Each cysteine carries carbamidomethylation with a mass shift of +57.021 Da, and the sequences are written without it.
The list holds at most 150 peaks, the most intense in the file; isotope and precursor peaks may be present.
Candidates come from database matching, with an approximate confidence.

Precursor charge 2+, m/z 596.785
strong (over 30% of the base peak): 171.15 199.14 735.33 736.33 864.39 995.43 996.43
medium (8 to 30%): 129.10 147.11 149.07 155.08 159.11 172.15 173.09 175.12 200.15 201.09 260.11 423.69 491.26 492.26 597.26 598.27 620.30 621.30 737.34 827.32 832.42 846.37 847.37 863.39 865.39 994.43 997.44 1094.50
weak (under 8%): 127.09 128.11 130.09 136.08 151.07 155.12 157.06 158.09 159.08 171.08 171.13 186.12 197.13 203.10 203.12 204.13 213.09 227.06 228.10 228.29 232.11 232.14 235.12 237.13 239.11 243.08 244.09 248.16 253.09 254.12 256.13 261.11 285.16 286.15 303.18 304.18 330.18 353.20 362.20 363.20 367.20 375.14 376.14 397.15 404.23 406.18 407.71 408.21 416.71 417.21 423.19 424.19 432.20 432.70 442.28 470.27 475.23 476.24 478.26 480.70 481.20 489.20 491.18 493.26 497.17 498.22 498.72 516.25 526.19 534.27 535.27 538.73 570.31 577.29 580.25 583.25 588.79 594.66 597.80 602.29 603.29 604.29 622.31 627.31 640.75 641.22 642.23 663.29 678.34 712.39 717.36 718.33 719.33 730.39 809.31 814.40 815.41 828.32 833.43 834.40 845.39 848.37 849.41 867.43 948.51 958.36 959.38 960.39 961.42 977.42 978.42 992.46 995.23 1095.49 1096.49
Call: VVMQDESTQR [0.99]
PTMs: none
Elemental formula: C47H81N15O19S
Calculated mass: 1191.5554 Da
Matched intensity: 34%
Bond coverage: 8 of 9
Termini: one end was not made by the enzyme
Stretches of unproven order: none
Labelled peaks: 158.09 is y1-NH3, 171.15 is a2, 172.15 is a2+i, 175.12 is y1, 199.14 is b2, 200.15 is b2+i, 286.15 is y2-NH3, 303.18 is y2, 330.18 is b3, 375.14 is int MQD, 376.14 is int MQD+i, 404.23 is y3, 423.19 is y7-H2O²⁺, 423.69 is y7-NH3²⁺, 424.19 is y7-NH3²⁺+i, 432.20 is y7²⁺, 432.70 is y7²⁺+i, 489.20 is y8-NH3²⁺, 491.26 is y4, 602.29 is y5-H2O, 620.30 is y5, 735.33 is y6, 845.39 is y7-H2O, 846.37 is y7-NH3, 863.39 is y7, 994.43 is y8

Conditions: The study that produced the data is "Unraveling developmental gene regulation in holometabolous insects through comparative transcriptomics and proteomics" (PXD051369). The biological material was derived from Bombyx mori. Recorded for this sample: material: whole animal; time: egg, freshly laid (white); stage: egg. Peptides were generated by digestion with trypsin. Precursors were fragmented using HCD; instrument: Orbitrap Exploris 480.